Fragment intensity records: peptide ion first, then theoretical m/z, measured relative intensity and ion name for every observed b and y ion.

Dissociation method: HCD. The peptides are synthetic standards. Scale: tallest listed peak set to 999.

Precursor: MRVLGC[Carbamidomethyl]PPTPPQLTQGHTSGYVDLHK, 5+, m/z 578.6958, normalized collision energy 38
147.11 170 y1
199.13 34 y3++
279.17 25 b5++
284.17 411 y2
288.15 168 b2
306.18 24 y5++
359.18 91 b6++
387.22 111 b3
397.26 296 y3
407.71 64 b7++
416.22 143 y7++
456.23 39 b8++
500.30 221 b4
506.76 30 b9++
512.28 234 y4
555.28 38 b10++
557.32 589 b5
578.79 136 y10++
594.30 106 y16+++
603.81 33 b11++
607.30 71 y11++
611.35 95 y5
626.65 95 y17+++
671.33 46 y12++
717.35 999 b6
721.85 102 y13++
774.41 40 y6
778.40 88 y14++
814.41 43 b7
831.44 147 y7
890.95 99 y16++
918.47 163 y8
939.48 68 y17++
1012.51 63 b9
1019.52 175 y9
1213.60 39 y11

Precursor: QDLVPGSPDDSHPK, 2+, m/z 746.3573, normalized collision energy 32
147.11 38 y1
244.09 328 b2
244.17 193 y2
357.18 678 b3
381.22 33 y3
398.19 10 y7++
441.70 5 y8++
456.25 80 b4
468.26 92 y4
518.74 95 y10++
568.27 10 y11++
583.28 50 y5
673.30 7 b13++
698.31 8 y6
795.36 99 y7
882.40 26 y8
939.42 61 y9
1036.47 999 y10
1135.54 49 y11
1248.62 25 y12
1363.65 7 y13

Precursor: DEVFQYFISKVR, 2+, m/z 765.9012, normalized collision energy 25
175.12 182 y1
245.08 938 b2
274.19 123 y2
344.15 966 b3
402.28 112 y3
456.77 16 y7++
489.31 428 y4
491.21 252 b4
520.80 175 y8++
594.33 999 y9++
602.40 306 y5
619.27 149 b5
643.87 736 y10++
708.39 316 y11++
749.47 694 y6
782.34 189 b6
912.53 776 y7
929.40 84 b7
1040.59 529 y8
1042.49 55 b8
1129.52 13 b9
1187.66 473 y9
1257.61 4 b10
1286.73 54 y10
1356.68 59 b11

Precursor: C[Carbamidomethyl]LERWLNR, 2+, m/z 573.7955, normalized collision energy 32
175.12 999 y1
274.12 228 b2
289.16 199 y2
372.72 683 y5++
402.25 171 y3
403.16 96 b3
559.27 227 b4
588.33 449 y4
745.35 179 b5
858.43 251 b6
972.47 650 b7

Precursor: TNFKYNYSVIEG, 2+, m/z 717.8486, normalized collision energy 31
205.08 416 y2
216.10 478 b2
318.17 388 y3
363.17 186 b3
466.22 64 b7++
491.26 82 b4
509.74 165 b8++
536.77 45 y9++
559.27 43 b9++
654.32 203 b5
768.37 260 b6
931.43 357 b7
1018.46 563 b8
1072.53 110 y9
1117.53 999 b9
1219.60 35 y10
1230.62 118 b10

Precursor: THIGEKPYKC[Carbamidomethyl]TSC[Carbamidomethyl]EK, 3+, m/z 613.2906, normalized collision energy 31
147.11 75 y1
239.11 999 b2
276.16 34 y2
352.20 283 b3
382.21 10 b7++
392.65 9 y6++
409.22 13 b4
436.19 30 y3
456.70 39 y7++
463.74 7 b8++
523.22 47 y4
527.79 27 b9++
538.26 54 b5
586.76 125 y9++
607.80 8 b10++
624.27 66 y5
650.80 166 y10++
666.36 25 b6
715.33 31 y11++
743.84 604 y12++
781.86 11 b13++
784.30 195 y6
800.38 995 y13++
846.38 36 b14++
868.91 13 y14++
912.39 71 y7
926.47 18 b8
1075.45 35 y8
1172.51 248 y9
1486.67 6 y12

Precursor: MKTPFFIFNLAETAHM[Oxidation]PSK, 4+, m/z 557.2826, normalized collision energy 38
147.11 470 y1
234.14 185 y2
260.14 380 b2
308.15 62 y5++
331.20 999 y3
361.19 222 b3
394.19 197 y7++
433.24 54 b7++
458.24 210 b4
458.71 159 y8++
478.23 562 y4
494.23 642 y9++
550.77 158 y10++
605.31 354 b5
607.80 200 y11++
615.29 422 y5
686.33 339 y6
752.38 629 b6
787.38 550 y7
865.46 209 b7
916.42 562 y8
987.46 765 y9

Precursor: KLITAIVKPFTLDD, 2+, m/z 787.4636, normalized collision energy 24
134.04 13 y1
242.19 280 b2
249.07 137 y2
355.27 609 b3
362.16 85 y3
456.32 222 b4
463.20 84 y4
527.36 488 b5
556.37 26 b10++
606.89 98 b11++
640.44 563 b6
663.43 457 b12++
666.87 24 y12++
707.32 686 y6
720.94 999 b13++
723.42 17 y13++
739.51 573 b7
835.42 430 y7
867.60 281 b8
934.49 456 y8
1047.57 343 y9
1111.72 75 b10
1118.61 260 y10
1212.77 45 b11
1219.66 498 y11
1325.86 21 b12
1332.74 332 y12
1445.82 129 y13

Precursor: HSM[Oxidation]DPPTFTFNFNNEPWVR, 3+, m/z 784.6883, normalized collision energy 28
175.12 313 y1
225.10 39 b2
274.19 103 y2
279.16 54 y4++
292.61 15 b5++
341.14 30 b6++
372.13 11 b3
391.66 50 b7++
457.73 9 y7++
460.27 70 y3
465.19 32 b8++
487.16 430 b4
515.72 212 b9++
531.26 44 y8++
557.32 999 y4
584.21 108 b5
588.28 15 y9++
589.25 13 b10++
646.27 30 b11++
661.82 19 y10++
681.27 11 b6
686.36 215 y5
719.81 230 b12++
782.31 274 b7
800.40 307 y6
833.85 41 b14++
898.37 136 b15++
914.45 521 y7
929.38 334 b8
933.45 14 y15++
1030.43 270 b9
1061.52 318 y8
1175.56 310 y9
1177.50 121 b10
1291.54 95 b11
1322.63 90 y10
1423.68 35 y11
1438.61 33 b12

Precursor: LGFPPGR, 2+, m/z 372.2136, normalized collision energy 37
171.11 145 b2
175.12 526 y1
213.63 279 y4++
232.14 79 y2
329.19 841 y3
426.25 999 y4
573.31 108 y5
630.34 333 y6

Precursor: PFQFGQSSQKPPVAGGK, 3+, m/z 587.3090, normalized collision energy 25
204.13 34 y2
245.13 538 b2
261.16 79 y3
313.19 115 y7++
332.19 58 y4
373.19 391 b3
377.23 27 y8++
484.78 17 y10++
520.26 90 b4
528.31 77 y6
568.28 35 b10++
577.28 20 b5
592.33 48 y12++
620.84 351 y13++
625.37 571 y7
694.37 743 y14++
705.34 64 b6
750.39 278 b14++
753.46 76 y8
758.40 999 y15++
792.37 22 b7
807.41 24 b16++
831.93 506 y16++
879.40 23 b8
881.52 27 y9
1007.46 37 b9
1135.55 22 b10

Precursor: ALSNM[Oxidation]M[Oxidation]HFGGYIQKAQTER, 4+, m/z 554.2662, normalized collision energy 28
175.12 48 y1
185.13 198 b2
272.16 11 b3
366.70 43 y6++
405.21 37 y3
430.73 25 y7++
487.27 29 y8++
533.27 72 y4
561.28 12 y14+++
597.32 9 y10++
604.30 199 y5
610.29 85 y15+++
625.83 108 y11++
648.30 112 y16+++
677.31 999 y17+++
680.65 11 b18+++
699.36 86 y12++
715.01 44 y18+++
732.40 116 y6
767.89 40 y13++
841.39 40 b15++
841.41 40 y14++
860.46 74 y7

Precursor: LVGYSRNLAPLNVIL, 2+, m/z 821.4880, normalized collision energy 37
132.10 11 y1
213.16 139 b2
245.19 109 y2
270.18 47 b3
395.71 12 b7++
433.24 4 b4
452.26 25 b8++
487.77 44 b9++
536.30 83 b10++
592.84 11 b11++
649.86 23 b12++
668.43 14 y6
676.38 43 b6
699.40 30 b13++
790.42 99 b7
903.50 170 b8
974.54 999 b9
1071.59 18 b10
1184.68 106 b11
1209.73 16 y11
1298.72 247 b12
1397.79 39 b13
1429.82 32 y13